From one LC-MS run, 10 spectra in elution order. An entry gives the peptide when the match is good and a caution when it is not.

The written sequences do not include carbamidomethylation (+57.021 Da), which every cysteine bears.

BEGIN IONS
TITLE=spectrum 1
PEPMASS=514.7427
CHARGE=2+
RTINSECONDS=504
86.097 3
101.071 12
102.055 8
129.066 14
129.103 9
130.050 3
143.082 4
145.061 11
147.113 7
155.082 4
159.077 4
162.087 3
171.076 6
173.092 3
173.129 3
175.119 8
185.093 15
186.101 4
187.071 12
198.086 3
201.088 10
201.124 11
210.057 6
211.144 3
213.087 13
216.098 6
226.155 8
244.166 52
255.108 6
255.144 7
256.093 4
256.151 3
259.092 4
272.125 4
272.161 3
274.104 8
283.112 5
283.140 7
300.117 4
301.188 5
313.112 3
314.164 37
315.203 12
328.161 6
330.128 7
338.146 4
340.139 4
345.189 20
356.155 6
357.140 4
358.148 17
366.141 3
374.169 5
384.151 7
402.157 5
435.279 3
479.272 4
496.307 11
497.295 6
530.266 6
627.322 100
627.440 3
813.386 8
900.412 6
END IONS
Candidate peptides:
1. GASGEPGQP(ox)GR: 75%
2. other: 25%
Precursor neutral mass: 1027.471 Da
Peaks accounted for: a2 = 101.071, E immonium = 102.055, b2 = 129.066, int(P(ox)G-CO) = 143.082, int(SG) = 145.061, int(PG) = 155.082, int(AS) = 159.077, int(P(ox)G) = 171.076, y1 = 175.119, int(GE) = 187.071, b3-H2O = 198.086, b3 = 216.098, b4-H2O = 255.108, int(SGE-H2O) = 256.093, int(SGE) = 274.104, int(PGQ) = 283.140, y6++ = 314.164, y3-NH3 = 328.161, y3 = 345.189, int(GQP(ox)G) = 356.155, b5-H2O = 384.151, y5 = 530.266, y6 = 627.322, y8 = 813.386, y9 = 900.412

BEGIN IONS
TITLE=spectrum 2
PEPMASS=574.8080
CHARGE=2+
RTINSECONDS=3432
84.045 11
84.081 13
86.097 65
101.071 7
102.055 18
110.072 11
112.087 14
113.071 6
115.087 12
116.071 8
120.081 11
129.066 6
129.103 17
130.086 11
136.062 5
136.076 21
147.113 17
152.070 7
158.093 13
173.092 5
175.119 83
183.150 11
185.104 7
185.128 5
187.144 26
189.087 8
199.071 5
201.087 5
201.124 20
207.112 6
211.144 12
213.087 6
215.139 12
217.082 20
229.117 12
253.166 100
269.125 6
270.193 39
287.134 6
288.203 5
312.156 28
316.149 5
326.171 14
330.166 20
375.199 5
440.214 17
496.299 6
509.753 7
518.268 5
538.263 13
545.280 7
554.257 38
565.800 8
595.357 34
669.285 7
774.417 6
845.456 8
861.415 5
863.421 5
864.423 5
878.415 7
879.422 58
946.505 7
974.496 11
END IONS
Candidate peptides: no reliable match
Precursor neutral mass: 1147.601 Da

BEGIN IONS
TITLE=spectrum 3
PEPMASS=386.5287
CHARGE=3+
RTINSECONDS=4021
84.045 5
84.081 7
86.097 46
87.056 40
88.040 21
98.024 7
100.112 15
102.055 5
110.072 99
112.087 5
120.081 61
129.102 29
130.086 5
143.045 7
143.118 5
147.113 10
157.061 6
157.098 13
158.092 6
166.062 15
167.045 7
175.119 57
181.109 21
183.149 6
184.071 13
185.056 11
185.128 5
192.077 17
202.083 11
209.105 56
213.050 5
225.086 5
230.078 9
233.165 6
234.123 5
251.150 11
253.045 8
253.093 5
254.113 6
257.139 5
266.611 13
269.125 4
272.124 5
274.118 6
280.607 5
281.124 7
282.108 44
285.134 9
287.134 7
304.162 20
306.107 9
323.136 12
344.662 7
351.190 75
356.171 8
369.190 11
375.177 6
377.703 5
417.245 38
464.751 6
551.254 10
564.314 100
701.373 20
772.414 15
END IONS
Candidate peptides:
1. NN(deam)GVAHFLER: 85%
2. N(deam)NGVAHFLER: 15%
These differ only in where the modification sits.
Chemical formula: C50H76N16O16 | Precursor neutral mass: 1156.564 Da
Peaks accounted for for the first candidate: E-H2O immonium = 84.045, L/I immonium = 86.097, a1 = 87.056, E immonium = 102.055, H immonium = 110.072, R-NH3 immonium = 112.087, F immonium = 120.081, int(GV-CO) = 129.102, int(GV) = 157.098, y1-NH3 = 158.092, y1 = 175.119, int(AH-CO) = 181.109, a2 = 202.083, int(AH) = 209.105, b2-NH3 = 213.050, b2 = 230.078, int(HF-CO) = 257.139, int(N(deam)GV) = 272.124, int(HF) = 285.134, y2-NH3 = 287.134, y2 = 304.162, y5++ = 351.190, int(AHF) = 356.171, y6-H2O++ = 377.703, y3 = 417.245, y8++ = 464.751, y4 = 564.314, y5 = 701.373, y6 = 772.414

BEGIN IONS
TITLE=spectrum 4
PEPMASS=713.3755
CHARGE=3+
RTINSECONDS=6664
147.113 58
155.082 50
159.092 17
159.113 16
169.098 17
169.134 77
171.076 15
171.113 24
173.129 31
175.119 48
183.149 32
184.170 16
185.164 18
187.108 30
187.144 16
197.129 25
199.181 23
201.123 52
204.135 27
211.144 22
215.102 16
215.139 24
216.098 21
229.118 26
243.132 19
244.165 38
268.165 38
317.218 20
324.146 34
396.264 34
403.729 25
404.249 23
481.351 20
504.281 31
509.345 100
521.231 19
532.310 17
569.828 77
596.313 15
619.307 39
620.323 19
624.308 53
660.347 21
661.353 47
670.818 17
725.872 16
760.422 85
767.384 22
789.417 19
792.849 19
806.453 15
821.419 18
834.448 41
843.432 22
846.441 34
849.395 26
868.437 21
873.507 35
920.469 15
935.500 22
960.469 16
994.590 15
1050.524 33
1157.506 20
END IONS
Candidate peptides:
1. VDGN(-nh3)RVPITDNTIVEQSLGK: 70%
2. other: 30%
Precursor neutral mass: 2137.105 Da
Peaks accounted for: y1 = 147.113, y3++ = 159.113, a2 = 187.108, y2 = 204.135, b2 = 215.102, y3 = 317.218, y4 = 404.249, y5 = 532.310, a6 = 596.313, b6 = 624.308, y6 = 661.353, y7 = 760.422, a8 = 806.453, b8 = 834.448, y8 = 873.507, b9 = 935.500, b10 = 1050.524

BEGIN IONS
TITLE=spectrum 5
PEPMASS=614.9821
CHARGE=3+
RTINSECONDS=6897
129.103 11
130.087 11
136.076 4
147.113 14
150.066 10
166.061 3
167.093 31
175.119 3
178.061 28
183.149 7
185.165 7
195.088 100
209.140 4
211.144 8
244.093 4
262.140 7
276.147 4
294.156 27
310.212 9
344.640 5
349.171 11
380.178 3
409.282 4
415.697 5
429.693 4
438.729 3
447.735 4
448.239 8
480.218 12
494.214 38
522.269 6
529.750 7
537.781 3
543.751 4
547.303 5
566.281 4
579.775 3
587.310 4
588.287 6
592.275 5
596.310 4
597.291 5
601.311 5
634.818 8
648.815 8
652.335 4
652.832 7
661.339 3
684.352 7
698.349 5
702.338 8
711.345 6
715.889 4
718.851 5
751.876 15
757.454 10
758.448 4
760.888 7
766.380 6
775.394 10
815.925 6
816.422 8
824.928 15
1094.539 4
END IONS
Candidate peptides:
1. GHVIDQVAEVPLVVSDK with a calcium ion in place of two protons (+37.947 Da); the site is not settled: 90%
Precursor neutral mass: 1841.924 Da
Peaks accounted for: y1-H2O = 129.103, y1-NH3 = 130.087, y1 = 147.113, a2 = 167.093, int(PL-CO) = 183.149, b2 = 195.088, int(PL) = 211.144, int(DQ) = 244.093, y2 = 262.140, b3-H2O = 276.147, b3 = 294.156, int(VPL) = 310.212, y3 = 349.171, int(VPLV) = 409.282, y4 = 448.239, b9++ = 494.214, b5 = 522.269, b10++ = 543.751, y5 = 547.303, b11++ = 592.275, b12++ = 648.815, y12-H2O++ = 652.335, y12-NH3++ = 652.832, y12++ = 661.339, b13++ = 698.349, y13++ = 718.851, y7 = 757.454, y14-H2O++ = 766.380, y14++ = 775.394, y15-H2O++ = 815.925, y15-NH3++ = 816.422, y15++ = 824.928, y10 = 1094.539

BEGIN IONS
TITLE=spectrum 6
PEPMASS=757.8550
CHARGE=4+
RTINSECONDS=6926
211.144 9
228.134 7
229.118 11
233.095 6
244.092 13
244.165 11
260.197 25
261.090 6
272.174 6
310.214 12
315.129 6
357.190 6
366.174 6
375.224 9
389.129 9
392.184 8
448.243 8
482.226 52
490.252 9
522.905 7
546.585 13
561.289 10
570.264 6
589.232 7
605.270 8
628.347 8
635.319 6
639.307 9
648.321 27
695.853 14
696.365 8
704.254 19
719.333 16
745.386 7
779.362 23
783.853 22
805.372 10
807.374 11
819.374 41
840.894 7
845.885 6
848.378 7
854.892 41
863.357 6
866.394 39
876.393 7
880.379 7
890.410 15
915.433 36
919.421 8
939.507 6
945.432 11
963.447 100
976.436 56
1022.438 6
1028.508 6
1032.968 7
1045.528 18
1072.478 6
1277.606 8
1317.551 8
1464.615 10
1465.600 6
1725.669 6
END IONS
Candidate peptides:
1. KVCVFGDQ(deam)HHLDEAAAGDIPSMSADDLK at M+1: 90%
Chemical formula: C128H199N35O46S2 | Precursor neutral mass: 3027.391 Da (M+1 peak)
Peaks accounted for: b2-NH3 = 211.144, int(LD) = 229.118, int(AGD) = 244.092, y2 = 260.197, int(AAGD) = 315.129, int(HLD) = 366.174, y3 = 375.224, int(SADD) = 389.129, y9++ = 482.226, y4 = 490.252, b13+++ = 522.905, b14+++ = 546.585, y5 = 561.289, b15+++ = 570.264, int(PSMSAD) = 589.232, y6 = 648.321, b12++ = 719.333, y7 = 779.362, b13++ = 783.853, b14++ = 819.374, b15-H2O++ = 845.885, y8-H2O = 848.378, b15++ = 854.892, y8 = 866.394, b16++ = 890.410, y9-H2O = 945.432, y9 = 963.447, b18++ = 976.436, b19++ = 1032.968

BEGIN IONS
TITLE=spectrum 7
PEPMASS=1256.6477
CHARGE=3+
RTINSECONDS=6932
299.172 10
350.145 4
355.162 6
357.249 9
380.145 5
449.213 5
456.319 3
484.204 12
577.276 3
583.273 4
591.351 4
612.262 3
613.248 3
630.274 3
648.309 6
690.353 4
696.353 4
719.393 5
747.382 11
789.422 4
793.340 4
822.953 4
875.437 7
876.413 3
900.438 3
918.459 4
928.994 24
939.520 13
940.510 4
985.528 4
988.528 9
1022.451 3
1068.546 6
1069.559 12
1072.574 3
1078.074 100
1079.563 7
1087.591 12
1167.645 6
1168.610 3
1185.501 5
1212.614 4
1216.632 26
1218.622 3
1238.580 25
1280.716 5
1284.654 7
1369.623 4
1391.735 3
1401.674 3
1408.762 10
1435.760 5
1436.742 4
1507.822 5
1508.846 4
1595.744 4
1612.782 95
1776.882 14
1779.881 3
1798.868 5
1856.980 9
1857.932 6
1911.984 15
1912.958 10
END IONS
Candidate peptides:
1. IM(ox)LPYDPRGQN(deam)GPRNALPDHVQIVEPQEEVLPK at M+1: 50%
2. IM(ox)LPYDPRGQNGPRN(deam)ALPDHVQIVEPQEEVLPK at M+1: 25%
3. IM(ox)LPYDPRGQ(deam)NGPRNALPDHVQIVEPQEEVLPK at M+1: 5%
4. other: 20%
Precursor neutral mass: 3766.921 Da (M+1 peak)
Peaks accounted for for the first candidate: int(NAL) = 299.172, int(PDH) = 350.145, int(EPQ) = 355.162, y3 = 357.249, int(PDHV) = 449.213, y4 = 456.319, int(EPQE) = 484.204, int(PDHVQ) = 577.276, int(PQEEV) = 583.273, int(PDHVQI) = 690.353, int(PQEEVL) = 696.353, y14++ = 822.953, y16++ = 928.994, y8 = 939.520, y17++ = 985.528, y9 = 1068.546, y19-NH3++ = 1069.559, y19++ = 1078.074, y10 = 1167.645, y32+++ = 1218.622, y11 = 1280.716, y12-NH3 = 1391.735, y12 = 1408.762, y13 = 1507.822, b14-NH3 = 1595.744, b14 = 1612.782, b16-H2O = 1779.881, y16 = 1856.980

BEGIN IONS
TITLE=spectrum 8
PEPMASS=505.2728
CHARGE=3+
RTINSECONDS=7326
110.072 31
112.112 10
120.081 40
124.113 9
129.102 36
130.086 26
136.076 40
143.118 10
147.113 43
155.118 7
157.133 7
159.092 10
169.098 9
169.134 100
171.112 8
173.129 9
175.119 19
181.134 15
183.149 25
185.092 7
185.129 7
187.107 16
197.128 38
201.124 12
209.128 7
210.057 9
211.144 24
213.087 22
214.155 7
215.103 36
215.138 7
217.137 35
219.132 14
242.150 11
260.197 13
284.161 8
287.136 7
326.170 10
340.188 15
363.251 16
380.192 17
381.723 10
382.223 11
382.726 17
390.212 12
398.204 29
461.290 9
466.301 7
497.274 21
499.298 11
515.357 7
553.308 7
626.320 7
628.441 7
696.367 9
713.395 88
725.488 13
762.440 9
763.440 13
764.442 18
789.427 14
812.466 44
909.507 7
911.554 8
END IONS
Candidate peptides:
1. (+26)-VASNVEVGTQLGWK: 90%
Precursor neutral mass: 1512.797 Da
Peaks accounted for: y1-H2O = 129.102, y1-NH3 = 130.086, y1 = 147.113, W immonium = 159.092, a2 = 169.134, b2 = 197.128, b3 = 284.161, int(GTQ) = 287.136, b4-H2O = 380.192, y3 = 390.212, b4 = 398.204, b5 = 497.274, b6 = 626.320, y7 = 789.427

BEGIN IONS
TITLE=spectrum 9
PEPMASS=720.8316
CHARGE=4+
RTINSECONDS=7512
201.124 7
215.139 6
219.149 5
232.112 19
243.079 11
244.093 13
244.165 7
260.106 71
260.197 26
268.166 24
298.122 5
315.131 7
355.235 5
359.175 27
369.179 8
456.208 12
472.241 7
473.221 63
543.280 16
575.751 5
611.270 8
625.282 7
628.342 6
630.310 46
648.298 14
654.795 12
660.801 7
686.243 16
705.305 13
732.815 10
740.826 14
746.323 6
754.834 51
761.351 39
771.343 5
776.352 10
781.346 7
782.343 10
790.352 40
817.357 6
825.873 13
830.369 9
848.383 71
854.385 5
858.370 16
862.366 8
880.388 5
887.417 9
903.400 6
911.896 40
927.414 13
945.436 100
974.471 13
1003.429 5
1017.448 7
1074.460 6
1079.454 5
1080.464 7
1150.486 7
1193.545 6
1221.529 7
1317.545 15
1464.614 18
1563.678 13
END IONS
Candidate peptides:
1. VCVFGDQHHLDEAAAGDIPSMSAD(-h2o)DLK: 45%
2. VCVFGDQHHLDEAAAGDIPSMSADD(-h2o)LK: 45%
These differ only in where the modification sits.
Precursor neutral mass: 2879.297 Da
Peaks accounted for for the first candidate: a2 = 232.112, int(DQ) = 244.093, b2 = 260.106, y2 = 260.197, int(AAGD) = 315.131, b3 = 359.175, y4 = 472.241, y9++ = 473.221, y5 = 543.280, y6 = 630.310, b11++ = 654.795, b13-NH3++ = 746.323, b13++ = 754.834, y7 = 761.351, b14-H2O++ = 781.346, b14++ = 790.352, b15-NH3++ = 817.357, b15++ = 825.873, y8-H2O = 830.369, y8 = 848.383, b16++ = 854.385, b17++ = 911.896, y9 = 945.436, b9 = 1080.464, b10 = 1193.545

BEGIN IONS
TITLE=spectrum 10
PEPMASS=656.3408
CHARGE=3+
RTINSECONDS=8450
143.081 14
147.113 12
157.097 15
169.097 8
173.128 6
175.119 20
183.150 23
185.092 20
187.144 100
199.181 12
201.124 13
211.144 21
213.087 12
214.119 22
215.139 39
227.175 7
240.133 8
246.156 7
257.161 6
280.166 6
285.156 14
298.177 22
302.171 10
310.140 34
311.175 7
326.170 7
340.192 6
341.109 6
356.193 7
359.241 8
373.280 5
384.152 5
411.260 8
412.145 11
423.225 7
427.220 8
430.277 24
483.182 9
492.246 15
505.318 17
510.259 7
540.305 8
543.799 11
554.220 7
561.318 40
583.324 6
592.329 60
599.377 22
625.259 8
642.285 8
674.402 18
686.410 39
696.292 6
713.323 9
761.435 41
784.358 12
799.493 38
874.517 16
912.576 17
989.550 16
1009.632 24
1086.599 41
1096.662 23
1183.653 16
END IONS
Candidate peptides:
1. AAAAANN(deam)GAAPPDLSLMALAR: 65%
2. AAAAAN(deam)NGAAPPDLSLMALAR: 30%
These differ only in where the modification sits.
Precursor neutral mass: 1966.001 Da
Peaks accounted for for the first candidate: b2 = 143.081, y1 = 175.119, b3 = 214.119, int(AAP) = 240.133, y2 = 246.156, a4 = 257.161, b4 = 285.156, int(PPD) = 310.140, int(PDL) = 326.170, b5 = 356.193, y3 = 359.241, int(PPDL) = 423.225, y4 = 430.277, int(PPDLS) = 510.259, y10++ = 543.799, y5 = 561.318, y11-H2O++ = 583.324, y11++ = 592.329, b8-NH3 = 625.259, b8 = 642.285, y6 = 674.402, b9-NH3 = 696.292, b9 = 713.323, y7 = 761.435, b10 = 784.358, y8 = 874.517, y9 = 989.550, y10 = 1086.599, y11 = 1183.653

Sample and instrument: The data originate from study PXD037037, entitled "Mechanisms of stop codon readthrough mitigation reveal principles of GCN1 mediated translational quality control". Species in the dataset: Caenorhabditis elegans and Homo sapiens. Digest: trypsin. Instrument used: Q Exactive HF. Fragmentation used: HCD.